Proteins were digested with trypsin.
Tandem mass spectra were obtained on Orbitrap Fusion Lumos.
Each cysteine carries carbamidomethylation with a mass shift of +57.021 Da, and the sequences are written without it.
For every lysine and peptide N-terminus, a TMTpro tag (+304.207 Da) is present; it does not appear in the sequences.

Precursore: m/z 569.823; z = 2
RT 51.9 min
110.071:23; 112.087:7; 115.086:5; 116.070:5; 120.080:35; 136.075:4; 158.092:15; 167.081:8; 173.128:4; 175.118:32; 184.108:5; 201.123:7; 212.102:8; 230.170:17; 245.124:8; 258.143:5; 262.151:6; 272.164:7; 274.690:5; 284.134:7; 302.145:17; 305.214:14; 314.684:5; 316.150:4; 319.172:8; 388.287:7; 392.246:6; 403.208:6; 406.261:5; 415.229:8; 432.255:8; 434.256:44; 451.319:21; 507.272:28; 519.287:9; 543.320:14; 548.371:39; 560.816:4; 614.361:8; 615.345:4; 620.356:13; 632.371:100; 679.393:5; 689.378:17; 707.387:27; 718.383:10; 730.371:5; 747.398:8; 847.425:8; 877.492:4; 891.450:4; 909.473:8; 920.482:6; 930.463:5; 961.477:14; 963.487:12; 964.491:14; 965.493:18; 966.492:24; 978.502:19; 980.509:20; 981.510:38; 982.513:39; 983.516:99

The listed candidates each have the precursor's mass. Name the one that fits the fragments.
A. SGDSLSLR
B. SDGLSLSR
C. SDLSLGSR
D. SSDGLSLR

The peptide is SDLSLGSR (C). Compare the matched b and y ions: 3 for A, 7 for B, 12 for C and 3 for D.

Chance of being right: 99%
Annotation:
- 112.087: immonium R-NH3
- 158.092: y1-NH3
- 175.118: y1
- 245.124: y2-NH3
- 258.143: SLG internal
- 262.151: y2
- 302.145: y3-NH3
- 305.214: tag ion
- 316.150: DLS internal
- 319.172: y3
- 392.246: b1
- 415.229: y4-NH3
- 432.255: y4
- 507.272: b2
- 519.287: y5
- 560.816: parent-H2O++
- 614.361: y6-H2O
- 615.345: y6-NH3
- 620.356: b3
- 632.371: y6
- 679.393: a4
- 689.378: b4-H2O
- 707.387: b4
- 730.371: y7-NH3
- 747.398: y7
- 877.492: b6